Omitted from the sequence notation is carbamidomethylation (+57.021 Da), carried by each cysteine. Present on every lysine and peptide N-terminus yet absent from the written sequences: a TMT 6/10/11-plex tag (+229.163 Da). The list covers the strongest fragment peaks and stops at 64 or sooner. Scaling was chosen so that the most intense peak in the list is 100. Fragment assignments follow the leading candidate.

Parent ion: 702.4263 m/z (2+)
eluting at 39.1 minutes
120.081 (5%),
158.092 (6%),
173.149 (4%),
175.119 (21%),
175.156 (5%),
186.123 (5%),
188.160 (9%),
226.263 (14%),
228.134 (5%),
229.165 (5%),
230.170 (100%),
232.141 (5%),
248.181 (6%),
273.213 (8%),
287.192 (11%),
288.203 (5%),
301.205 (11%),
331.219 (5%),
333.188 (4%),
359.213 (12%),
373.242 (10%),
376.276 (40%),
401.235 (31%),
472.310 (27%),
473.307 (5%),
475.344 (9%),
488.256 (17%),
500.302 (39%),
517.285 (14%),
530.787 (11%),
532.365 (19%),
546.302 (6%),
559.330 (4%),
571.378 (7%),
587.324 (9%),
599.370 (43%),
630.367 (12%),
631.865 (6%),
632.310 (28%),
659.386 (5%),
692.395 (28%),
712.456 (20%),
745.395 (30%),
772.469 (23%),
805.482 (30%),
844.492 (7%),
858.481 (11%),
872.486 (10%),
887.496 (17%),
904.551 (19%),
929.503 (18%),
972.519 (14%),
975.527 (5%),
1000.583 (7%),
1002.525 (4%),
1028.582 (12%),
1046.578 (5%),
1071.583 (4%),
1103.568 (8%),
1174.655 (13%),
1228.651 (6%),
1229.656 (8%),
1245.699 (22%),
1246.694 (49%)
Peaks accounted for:
ion	m/z
whole tag	230.170
b1	287.192
a2	373.242
y1	376.276
b2	401.235
a3	472.310
y2	475.344
b3	500.302
y3	532.365
y8²⁺	559.330
a4	571.378
b4	599.370
y4	692.395
b5	712.456
y5	805.482
a6	844.492
b6	872.486
y6	904.551
b7	929.503
a8	1000.583
b8	1028.582
Peptide candidates:
* GNVVLCGVK: secure
PTMs: only the fixed ones | Monoisotopic mass: 1402.8372 Da | Mass error: +0.6 ppm | Intensity explained: 51% | Cleavages seen: 8 of 8 | Source protein: Kinesin-like protein KIF7 (KIF7, Q2M1P5) | Taxon: Homo sapiens | Stretches of unproven order: none

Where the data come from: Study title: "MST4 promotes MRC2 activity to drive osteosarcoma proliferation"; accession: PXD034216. This one is from Homo sapiens. The sample: strain: SaOS-2; material: osteosarcoma cells; tmt mix: MST4 overexpression and empty vector control, three replicates each. Proteins were subjected to digestion with trypsin. Instrument: Orbitrap Fusion; fragmentation: HCD.